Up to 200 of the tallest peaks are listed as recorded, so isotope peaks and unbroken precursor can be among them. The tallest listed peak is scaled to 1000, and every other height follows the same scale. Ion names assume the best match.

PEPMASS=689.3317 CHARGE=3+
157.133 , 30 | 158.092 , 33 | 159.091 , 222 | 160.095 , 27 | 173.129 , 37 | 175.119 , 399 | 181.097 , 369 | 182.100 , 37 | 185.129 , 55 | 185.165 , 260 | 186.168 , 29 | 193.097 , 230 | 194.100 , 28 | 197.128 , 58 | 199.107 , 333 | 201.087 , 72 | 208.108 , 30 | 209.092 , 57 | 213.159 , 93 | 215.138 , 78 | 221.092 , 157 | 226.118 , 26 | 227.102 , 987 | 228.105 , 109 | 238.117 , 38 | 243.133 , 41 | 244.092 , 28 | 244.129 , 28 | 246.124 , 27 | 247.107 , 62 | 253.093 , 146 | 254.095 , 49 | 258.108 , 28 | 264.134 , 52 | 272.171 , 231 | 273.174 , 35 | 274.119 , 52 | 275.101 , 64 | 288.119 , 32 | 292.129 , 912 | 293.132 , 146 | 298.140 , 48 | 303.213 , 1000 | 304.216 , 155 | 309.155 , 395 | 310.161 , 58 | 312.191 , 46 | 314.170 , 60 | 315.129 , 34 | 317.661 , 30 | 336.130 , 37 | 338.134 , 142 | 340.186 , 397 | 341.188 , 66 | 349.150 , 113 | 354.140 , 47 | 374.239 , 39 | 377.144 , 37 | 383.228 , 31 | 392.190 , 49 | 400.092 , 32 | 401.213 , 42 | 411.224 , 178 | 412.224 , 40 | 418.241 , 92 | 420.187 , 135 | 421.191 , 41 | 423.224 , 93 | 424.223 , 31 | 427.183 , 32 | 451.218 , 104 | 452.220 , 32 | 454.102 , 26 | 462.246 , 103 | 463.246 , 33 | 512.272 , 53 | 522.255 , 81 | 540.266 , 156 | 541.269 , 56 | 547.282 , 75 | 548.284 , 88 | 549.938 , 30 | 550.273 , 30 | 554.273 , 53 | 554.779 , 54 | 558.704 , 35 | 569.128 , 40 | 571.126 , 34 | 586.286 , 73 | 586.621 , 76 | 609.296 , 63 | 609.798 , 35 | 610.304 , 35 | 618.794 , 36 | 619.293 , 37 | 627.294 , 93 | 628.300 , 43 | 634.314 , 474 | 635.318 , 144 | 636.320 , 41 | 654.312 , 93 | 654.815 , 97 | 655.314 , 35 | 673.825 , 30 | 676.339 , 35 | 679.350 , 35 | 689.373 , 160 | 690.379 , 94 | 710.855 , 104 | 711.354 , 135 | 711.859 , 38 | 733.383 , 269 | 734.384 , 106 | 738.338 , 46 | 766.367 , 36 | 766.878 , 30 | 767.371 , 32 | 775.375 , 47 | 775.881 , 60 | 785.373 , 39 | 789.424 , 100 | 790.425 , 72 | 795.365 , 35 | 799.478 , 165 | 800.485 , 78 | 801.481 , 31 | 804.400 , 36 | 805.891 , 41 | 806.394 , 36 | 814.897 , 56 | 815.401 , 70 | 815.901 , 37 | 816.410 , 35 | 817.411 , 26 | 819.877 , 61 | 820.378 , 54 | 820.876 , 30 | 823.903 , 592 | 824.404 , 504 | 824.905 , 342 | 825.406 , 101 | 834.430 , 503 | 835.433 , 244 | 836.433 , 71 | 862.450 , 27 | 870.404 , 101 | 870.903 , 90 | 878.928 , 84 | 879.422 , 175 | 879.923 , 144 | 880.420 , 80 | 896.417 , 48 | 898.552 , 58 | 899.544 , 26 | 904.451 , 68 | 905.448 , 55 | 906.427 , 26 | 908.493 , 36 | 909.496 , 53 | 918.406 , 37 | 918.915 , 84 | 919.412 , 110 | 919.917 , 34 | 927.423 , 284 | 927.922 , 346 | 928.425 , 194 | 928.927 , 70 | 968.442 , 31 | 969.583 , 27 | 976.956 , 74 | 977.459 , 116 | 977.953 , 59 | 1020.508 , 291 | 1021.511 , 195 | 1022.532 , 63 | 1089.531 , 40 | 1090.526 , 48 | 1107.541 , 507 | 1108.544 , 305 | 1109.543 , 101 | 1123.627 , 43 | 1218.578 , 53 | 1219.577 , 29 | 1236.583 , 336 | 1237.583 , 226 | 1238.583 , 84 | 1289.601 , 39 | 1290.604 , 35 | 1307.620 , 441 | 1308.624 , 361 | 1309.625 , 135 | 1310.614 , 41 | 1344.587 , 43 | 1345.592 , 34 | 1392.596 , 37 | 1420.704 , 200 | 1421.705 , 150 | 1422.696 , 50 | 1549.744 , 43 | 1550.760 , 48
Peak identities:
* 175.12 = y1
* 303.21 = y2
* 418.24 = y3
* 547.28 = y4
* 634.31 = y5
* 317.66 = y5++
* 733.38 = y6
* 834.43 = y7
* 1020.51 = y8
* 1107.54 = y9
* 554.27 = y9++
* 1236.58 = y10
* 618.79 = y10++
* 1307.62 = y11
* 654.31 = y11++
* 1420.70 = y12
* 710.86 = y12++
* 1549.74 = y13
* 775.38 = y13++
* 823.90 = y14++
* 292.13 = b3
* 420.19 = b4
* 158.09 = y1-NH3
* 401.21 = y3-NH3
* 1089.53 = y9-H2O
* 1218.58 = y10-H2O
* 1289.60 = y11-H2O
* 766.37 = y13-H2O++
* 814.90 = y14-H2O++
* 878.93 = y15-H2O++
* 879.42 = y15-NH3++
* 274.12 = b3-H2O
* 264.13 = a3
* 392.19 = a4
* 157.13 = internal IA-CO
* 185.13 = internal IA
* 193.10 = internal GY-CO
* 199.11 = internal PE-CO
* 201.09 = internal AE
* 209.09 = internal PE-H2O
* 215.14 = internal EI-CO
* 221.09 = internal GY
* 226.12 = internal QP
* 227.10 = internal PE
* 243.13 = internal EI
* 244.13 = internal DK
* 288.12 = internal AES
* 314.17 = internal EIA
* 340.19 = internal PEI
* 349.15 = internal GYQ
* 411.22 = internal PEIA
* 540.27 = internal PEIAE
* 627.29 = internal PEIAES
* 159.09 = immonium W
* 160.10 = immonium W isotope
* 194.10 = internal GY-CO isotope
* 228.11 = internal PE isotope
* 293.13 = b3 isotope
* 304.22 = y2 isotope
* 341.19 = internal PEI isotope
* 412.22 = internal PEIA isotope
* 421.19 = b4 isotope
* 541.27 = internal PEIAE isotope
* 554.78 = y9++ isotope
* 619.29 = y10++ isotope
* 628.30 = internal PEIAES isotope
* 635.32 = y5 isotope
* 636.32 = y5 2nd isotope
* 654.82 = y11++ isotope
* 655.31 = y11++ 2nd isotope
* 711.35 = y12++ isotope
* 711.86 = y12++ 2nd isotope
* 734.38 = y6 isotope
* 775.88 = y13++ isotope
* 815.40 = y14-H2O++ isotope
* 815.90 = y14-H2O++ 2nd isotope
* 824.40 = y14++ isotope
* 824.91 = y14++ 2nd isotope
* 825.41 = y14++ 3rd isotope
* 835.43 = y7 isotope
* 836.43 = y7 2nd isotope
* 879.92 = y15-NH3++ isotope
* 880.42 = y15-NH3++ 2nd isotope
* 1021.51 = y8 isotope
* 1090.53 = y9-H2O isotope
* 1108.54 = y9 isotope
* 1109.54 = y9 2nd isotope
* 1219.58 = y10-H2O isotope
* 1237.58 = y10 isotope
* 1238.58 = y10 2nd isotope
* 1290.60 = y11-H2O isotope
* 1308.62 = y11 isotope
* 1309.63 = y11 2nd isotope
* 1421.71 = y12 isotope
* 1422.70 = y12 2nd isotope
* 1550.76 = y13 isotope
Candidate: AGYQPEIAESWTVSEDKR
Reliability: near certain
Alternatives: -
Mods: none
Formula: C90H136N24O32
Theoretical neutral mass: 2064.9752 Da
Error: -1.0 ppm
Protein's organism: Ruegeria pomeroyi
Order not fixed by the main ion series: A1-Y3

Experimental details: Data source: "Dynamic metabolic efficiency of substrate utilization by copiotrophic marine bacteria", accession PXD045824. The study covers Alteromonas macleodii and Ruegeria pomeroyi DSS-3. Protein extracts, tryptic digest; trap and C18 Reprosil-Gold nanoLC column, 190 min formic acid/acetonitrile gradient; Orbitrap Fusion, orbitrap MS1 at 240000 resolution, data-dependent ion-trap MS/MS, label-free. Enzymatic digestion was performed using trypsin. The peptides were measured on Orbitrap Fusion.